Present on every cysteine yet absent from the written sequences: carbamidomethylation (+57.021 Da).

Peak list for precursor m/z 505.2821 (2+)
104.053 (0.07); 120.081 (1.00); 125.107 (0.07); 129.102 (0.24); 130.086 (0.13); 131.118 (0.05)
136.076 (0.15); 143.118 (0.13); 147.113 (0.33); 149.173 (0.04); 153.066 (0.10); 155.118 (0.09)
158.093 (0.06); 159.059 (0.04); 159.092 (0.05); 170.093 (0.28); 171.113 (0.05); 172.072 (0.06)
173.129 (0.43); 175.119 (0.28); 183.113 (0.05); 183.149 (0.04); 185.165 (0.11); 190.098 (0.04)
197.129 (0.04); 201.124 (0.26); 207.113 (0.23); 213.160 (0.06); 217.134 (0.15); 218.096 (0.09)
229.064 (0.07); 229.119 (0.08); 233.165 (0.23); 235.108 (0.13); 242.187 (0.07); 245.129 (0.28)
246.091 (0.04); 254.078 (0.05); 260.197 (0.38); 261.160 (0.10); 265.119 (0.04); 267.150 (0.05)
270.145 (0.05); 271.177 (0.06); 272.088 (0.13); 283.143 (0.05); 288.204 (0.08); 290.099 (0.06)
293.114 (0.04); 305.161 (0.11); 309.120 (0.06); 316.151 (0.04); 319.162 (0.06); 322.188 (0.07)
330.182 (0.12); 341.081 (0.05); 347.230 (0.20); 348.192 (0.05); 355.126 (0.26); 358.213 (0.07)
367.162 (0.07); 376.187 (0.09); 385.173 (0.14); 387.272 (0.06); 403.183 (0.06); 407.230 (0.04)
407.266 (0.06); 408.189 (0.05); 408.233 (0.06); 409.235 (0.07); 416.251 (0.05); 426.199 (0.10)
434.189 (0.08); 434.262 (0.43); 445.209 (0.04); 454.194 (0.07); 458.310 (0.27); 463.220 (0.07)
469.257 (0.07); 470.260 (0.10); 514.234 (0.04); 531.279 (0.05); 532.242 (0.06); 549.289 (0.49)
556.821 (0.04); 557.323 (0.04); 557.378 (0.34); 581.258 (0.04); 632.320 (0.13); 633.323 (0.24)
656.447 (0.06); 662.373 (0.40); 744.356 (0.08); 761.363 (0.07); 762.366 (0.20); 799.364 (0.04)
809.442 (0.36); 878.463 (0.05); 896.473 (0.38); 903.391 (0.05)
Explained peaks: 147.113 y1; 260.197 y2; 347.230 y3; 434.262 y4; 549.289 y5; 662.373 y6; 809.442 y7; 896.473 y8; 201.124 b2; 348.192 b3; 129.102 y1-H2O; 130.086 y1-NH3; 242.187 y2-H2O; 416.251 y4-H2O; 531.279 y5-H2O; 878.463 y8-H2O; 183.113 b2-H2O; 330.182 b3-H2O; 173.129 a2; 272.088 internal-DSS-H2O; 290.099 internal-DSS; 316.151 internal-LDS; 376.187 internal-FLD; 403.183 internal-LDSS; 463.220 internal-SFLD; 120.081 Imm-F
Hits:
* LSFLDSSLK [low]
* ISFLDSSLK [low]
Precursor neutral mass: 1008.550 Da

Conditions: Organism(s): Fusobacterium nucleatum subsp. nucleatum ATCC 23726. Experimental condition: strain: ATCC 23726; material: cells; genome: NZ_CP028109.1. The peptides come from proteins digested with trypsin. Acquired on Orbitrap Fusion with HCD.